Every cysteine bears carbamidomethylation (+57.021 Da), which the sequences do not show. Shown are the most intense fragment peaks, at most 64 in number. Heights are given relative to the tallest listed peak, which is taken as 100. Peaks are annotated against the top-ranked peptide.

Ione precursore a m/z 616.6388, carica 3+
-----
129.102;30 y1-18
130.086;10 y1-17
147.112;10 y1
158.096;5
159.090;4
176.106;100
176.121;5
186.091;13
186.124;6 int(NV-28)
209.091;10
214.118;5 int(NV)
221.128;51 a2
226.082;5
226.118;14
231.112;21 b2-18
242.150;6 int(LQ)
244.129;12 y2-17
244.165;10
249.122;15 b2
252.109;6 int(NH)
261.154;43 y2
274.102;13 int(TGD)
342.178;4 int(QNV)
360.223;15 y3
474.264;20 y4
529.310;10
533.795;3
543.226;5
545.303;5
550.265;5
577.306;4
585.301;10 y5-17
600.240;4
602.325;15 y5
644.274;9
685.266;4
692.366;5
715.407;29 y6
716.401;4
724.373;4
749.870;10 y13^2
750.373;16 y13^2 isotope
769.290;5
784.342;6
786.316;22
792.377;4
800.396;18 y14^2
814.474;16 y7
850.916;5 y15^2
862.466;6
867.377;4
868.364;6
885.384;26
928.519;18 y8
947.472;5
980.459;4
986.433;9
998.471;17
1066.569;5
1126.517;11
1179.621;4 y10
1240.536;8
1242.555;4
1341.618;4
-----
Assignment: FTTGDFNHNVLQNVNK (0.99)
Modified residues: none; Molecular formula: C81H122N24O26; Theoretical neutral mass: 1846.8962 Da; Precursor error: -0.9 ppm; Backbone bonds with an ion: 12 of 15; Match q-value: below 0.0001; Species: Mytilus edulis; Observed mass: 1846.895 Da; Order taken from the database: G4-F6, N7-H8

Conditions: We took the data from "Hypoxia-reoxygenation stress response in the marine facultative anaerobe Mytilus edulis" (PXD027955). Organism of origin: Mytilus edulis. Sample details: material: digestive gland mitochondria; extract: phosphoprotein enrichment; treatment: hypoxia-reoxygenation (10 min anoxia, 15 min reoxygenation). Protease for the digest: trypsin. Instrument for these spectra: Q Exactive.